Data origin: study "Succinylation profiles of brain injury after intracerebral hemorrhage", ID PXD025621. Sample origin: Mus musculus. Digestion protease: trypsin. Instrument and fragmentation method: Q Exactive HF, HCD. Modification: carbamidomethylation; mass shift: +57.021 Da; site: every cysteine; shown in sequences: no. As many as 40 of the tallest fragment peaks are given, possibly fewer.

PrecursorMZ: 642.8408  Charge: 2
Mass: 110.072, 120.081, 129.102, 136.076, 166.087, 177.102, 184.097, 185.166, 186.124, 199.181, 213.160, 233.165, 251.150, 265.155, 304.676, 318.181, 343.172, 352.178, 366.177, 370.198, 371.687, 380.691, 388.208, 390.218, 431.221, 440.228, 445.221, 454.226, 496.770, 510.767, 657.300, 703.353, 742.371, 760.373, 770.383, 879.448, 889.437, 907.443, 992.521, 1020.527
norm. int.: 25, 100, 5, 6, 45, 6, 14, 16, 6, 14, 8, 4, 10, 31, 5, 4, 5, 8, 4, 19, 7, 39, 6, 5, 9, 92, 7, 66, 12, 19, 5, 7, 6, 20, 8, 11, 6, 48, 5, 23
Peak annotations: y1 +F = 166.09; y2 +V = 265.16; b2 +HL = 251.15; b3 +H = 388.21; b5 +SK[Succinyl] = 703.35; b5 2+ = 352.18; b6 +G = 760.37; b6 2+ = 380.69; b7 +F = 907.44; b7 2+ = 454.23; b8 +L = 1020.53; b8 2+ = 510.77; b3-H2O = 370.20; b5-H2O 2+ = 343.17; b6-H2O = 742.37; b6-H2O 2+ = 371.69; b7-H2O = 889.44; b7-H2O 2+ = 445.22; a7 = 879.45; internal LV-CO = 185.17; internal LV = 213.16; internal GFL = 318.18; imm H = 110.07; imm F = 120.08
Candidate peptides:
#1 HLHSK[Succinyl]GFLVF 90%
Molecular formula: C62H89N15O15
Calculated mass: 1283.6663 Da
Mass error: +0.6 ppm
Share of listed intensity explained: 73%
Cleavages seen: 7 of 9
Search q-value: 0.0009
Source protein: D-beta-hydroxybutyrate dehydrogenase, mitochondrial (Bdh1, Q80XN0)
Peptide ends: one end was not made by the enzyme
Residues the ladder does not order: H1-L2, S4-K5